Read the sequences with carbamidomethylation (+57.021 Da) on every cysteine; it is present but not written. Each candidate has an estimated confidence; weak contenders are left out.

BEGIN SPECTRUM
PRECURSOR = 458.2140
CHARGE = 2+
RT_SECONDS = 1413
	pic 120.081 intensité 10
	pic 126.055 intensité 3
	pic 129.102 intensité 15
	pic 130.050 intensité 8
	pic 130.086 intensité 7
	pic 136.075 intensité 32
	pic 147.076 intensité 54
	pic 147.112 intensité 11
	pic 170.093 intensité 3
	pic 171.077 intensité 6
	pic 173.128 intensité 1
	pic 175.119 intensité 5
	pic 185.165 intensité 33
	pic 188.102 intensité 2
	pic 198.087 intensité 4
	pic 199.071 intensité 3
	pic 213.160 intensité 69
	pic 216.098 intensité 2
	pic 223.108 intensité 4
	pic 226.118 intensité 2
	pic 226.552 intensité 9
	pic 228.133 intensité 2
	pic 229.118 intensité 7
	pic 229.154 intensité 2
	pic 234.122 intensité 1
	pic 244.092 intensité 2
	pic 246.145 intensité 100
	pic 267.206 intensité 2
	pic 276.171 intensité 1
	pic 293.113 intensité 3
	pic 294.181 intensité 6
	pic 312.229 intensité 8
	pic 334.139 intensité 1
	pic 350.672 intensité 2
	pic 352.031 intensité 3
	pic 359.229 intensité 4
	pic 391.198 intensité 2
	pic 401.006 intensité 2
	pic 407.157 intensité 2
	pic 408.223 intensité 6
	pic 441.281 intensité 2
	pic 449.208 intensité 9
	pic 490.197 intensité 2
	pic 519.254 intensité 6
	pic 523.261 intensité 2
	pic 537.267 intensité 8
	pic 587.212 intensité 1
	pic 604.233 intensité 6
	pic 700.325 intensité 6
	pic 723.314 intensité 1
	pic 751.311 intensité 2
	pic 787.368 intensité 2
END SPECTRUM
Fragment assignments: [(147.112, "y1"), (294.181, "y2"), (408.223, "y3"), (537.267, "y4"), (700.325, "y5"), (350.672, "y5²⁺"), (787.368, "y6"), (216.098, "b2"), (129.102, "y1-H2O"), (130.086, "y1-NH3"), (276.171, "y2-H2O"), (391.198, "y3-NH3"), (519.254, "y4-H2O"), (198.087, "b2-H2O"), (199.071, "b2-NH3"), (490.197, "b4-H2O"), (604.233, "b5-H2O"), (751.311, "b6-H2O"), (188.102, "a2"), (449.208, "prec-H2O²⁺"), (407.157, "int YEN"), (120.081, "Imm-F"), (136.075, "Imm-Y")]
Hits:
* QSYENFK	0.99
Modified residues: none
Monoisotopic mass: 914.4134 Da
Cleavages seen: 6 of 6
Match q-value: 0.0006
Source protein: Uncharacterized protein (CBS1_04960, A0ABX5QRW9)
Position in protein: 423-429
Neutral mass: 914.413 Da
Residues the ladder does not order: none

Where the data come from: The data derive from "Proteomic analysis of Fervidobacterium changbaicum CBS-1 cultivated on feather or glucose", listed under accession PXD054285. Taxon: Fervidobacterium changbaicum. Experimental condition: strain: CBS-1; genome: CP026721. Protease for the digest: trypsin. Instrument | Orbitrap Exploris 480.